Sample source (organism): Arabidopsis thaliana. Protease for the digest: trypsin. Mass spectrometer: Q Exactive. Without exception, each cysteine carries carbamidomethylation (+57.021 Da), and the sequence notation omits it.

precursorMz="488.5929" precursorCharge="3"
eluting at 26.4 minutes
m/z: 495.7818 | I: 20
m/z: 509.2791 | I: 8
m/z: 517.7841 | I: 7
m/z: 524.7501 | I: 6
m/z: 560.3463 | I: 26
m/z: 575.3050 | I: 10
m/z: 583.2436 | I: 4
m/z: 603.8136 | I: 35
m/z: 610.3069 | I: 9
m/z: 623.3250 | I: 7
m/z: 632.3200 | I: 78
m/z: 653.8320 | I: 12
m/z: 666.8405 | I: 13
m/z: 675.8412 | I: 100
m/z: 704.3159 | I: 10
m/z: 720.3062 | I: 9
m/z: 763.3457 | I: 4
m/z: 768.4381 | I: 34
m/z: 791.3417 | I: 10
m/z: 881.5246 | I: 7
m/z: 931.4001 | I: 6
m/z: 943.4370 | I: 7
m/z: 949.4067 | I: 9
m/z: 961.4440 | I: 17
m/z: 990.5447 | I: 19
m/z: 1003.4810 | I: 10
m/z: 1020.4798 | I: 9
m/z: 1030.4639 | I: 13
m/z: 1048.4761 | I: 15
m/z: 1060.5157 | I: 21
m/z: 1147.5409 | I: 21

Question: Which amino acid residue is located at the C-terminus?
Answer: Lysine, symbol K.

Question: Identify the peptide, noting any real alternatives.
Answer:
1) LSGGDH(ox)IHAGTVVGK	0.90

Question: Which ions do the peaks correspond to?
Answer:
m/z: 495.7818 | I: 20 n/a
m/z: 509.2791 | I: 8 y10-NH3 2+
m/z: 517.7841 | I: 7 y10 2+
m/z: 524.7501 | I: 6 n/a
m/z: 560.3463 | I: 26 y6
m/z: 575.3050 | I: 10 y11 2+
m/z: 583.2436 | I: 4 b6
m/z: 603.8136 | I: 35 y12 2+
m/z: 610.3069 | I: 9 n/a
m/z: 623.3250 | I: 7 y13-H2O 2+
m/z: 632.3200 | I: 78 y13 2+
m/z: 653.8320 | I: 12 n/a
m/z: 666.8405 | I: 13 y14-H2O 2+
m/z: 675.8412 | I: 100 y14 2+
m/z: 704.3159 | I: 10 n/a
m/z: 720.3062 | I: 9 n/a
m/z: 763.3457 | I: 4 n/a
m/z: 768.4381 | I: 34 y8
m/z: 791.3417 | I: 10 n/a
m/z: 881.5246 | I: 7 y9
m/z: 931.4001 | I: 6 n/a
m/z: 943.4370 | I: 7 b10-H2O
m/z: 949.4067 | I: 9 n/a
m/z: 961.4440 | I: 17 b10
m/z: 990.5447 | I: 19 n/a
m/z: 1003.4810 | I: 10 n/a
m/z: 1020.4798 | I: 9 n/a
m/z: 1030.4639 | I: 13 n/a
m/z: 1048.4761 | I: 15 n/a
m/z: 1060.5157 | I: 21 n/a
m/z: 1147.5409 | I: 21 n/a